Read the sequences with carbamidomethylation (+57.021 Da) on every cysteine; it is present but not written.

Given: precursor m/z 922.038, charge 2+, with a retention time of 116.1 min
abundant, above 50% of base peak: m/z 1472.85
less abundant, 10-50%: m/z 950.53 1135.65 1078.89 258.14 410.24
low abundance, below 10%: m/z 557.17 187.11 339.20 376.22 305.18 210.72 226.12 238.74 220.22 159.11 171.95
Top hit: SVALPGALALTIGGFVAASK
Assignment confidence: 0.90
Chemical formula: C85H143N21O24 | Theoretical neutral mass: 1842.0615 Da | Matched intensity: 70% | Backbone bonds with an ion: 6 of 19 | Protein's organism: Chlamydomonas reinhardtii | Neutral mass: 1842.061 Da | Stretches of unproven order: S1-V2, P5-L10, T11-V16, A18-K20
Assigned peaks:
305.18  y3
376.22  y4
950.53  y10
1472.85  y16
187.11  b2
258.14  b3
159.11  a2
226.12  int(PGA)
339.20  int(ALPG)
410.24  int(PGALA)

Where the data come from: The sample originates from Chlamydomonas reinhardtii. Sample conditions: material: cells, membrane-enriched pellet; treatment: UV-B; time: 16 h; medium: High Salt Medium. Protein cleavage by trypsin. Instrument of acquisition: Q Exactive HF.